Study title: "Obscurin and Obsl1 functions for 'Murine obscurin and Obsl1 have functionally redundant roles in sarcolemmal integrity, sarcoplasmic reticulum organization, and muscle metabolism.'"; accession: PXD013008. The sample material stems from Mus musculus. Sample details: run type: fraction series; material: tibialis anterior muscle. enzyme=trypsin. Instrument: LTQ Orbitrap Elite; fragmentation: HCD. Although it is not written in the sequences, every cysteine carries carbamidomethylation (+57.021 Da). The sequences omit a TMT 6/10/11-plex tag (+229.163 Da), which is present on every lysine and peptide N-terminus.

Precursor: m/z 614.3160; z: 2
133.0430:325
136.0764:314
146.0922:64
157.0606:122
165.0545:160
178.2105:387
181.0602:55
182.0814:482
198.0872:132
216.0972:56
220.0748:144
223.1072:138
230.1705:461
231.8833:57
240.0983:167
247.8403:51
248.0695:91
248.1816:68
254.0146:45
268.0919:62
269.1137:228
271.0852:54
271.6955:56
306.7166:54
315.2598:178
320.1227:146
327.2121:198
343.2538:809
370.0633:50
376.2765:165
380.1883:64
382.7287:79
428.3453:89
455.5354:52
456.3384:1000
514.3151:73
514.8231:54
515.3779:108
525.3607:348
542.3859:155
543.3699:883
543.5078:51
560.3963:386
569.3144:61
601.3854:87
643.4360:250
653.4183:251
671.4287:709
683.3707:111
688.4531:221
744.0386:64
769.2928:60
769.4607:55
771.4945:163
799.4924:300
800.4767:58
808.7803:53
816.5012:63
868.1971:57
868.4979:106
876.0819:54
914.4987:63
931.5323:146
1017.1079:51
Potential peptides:
  LLSQQCSY 0.99
Modifications: only the fixed ones
Theoretical neutral mass: 1226.6168 Da
Mass error: +0.5 ppm
Matched intensity: 63%
Cleavages seen: 7 of 7
Source protein: Sarcalumenin (Srl, Q7TQ48)
Position in protein: 414-421
Organism: Mus musculus
Precursor neutral mass: 1226.617 Da
Termini: one end was not made by the enzyme
Fragment annotation:
133.0430 → C(cam) immonium
136.0764 → Y immonium
182.0814 → y1+
198.0872 → internal SQ-H2O
216.0972 → internal SQ
220.0748 → internal CS-CO
230.1705 → whole tag
248.0695 → internal CS
269.1137 → y2+
315.2598 → a1+
343.2538 → b1+
428.3453 → a2+
456.3384 → b2+
515.3779 → a3+
525.3607 → b3-H2O+
543.3699 → b3+
643.4360 → a4+
653.4183 → b4-H2O+
671.4287 → b4+
771.4945 → a5+
799.4924 → b5+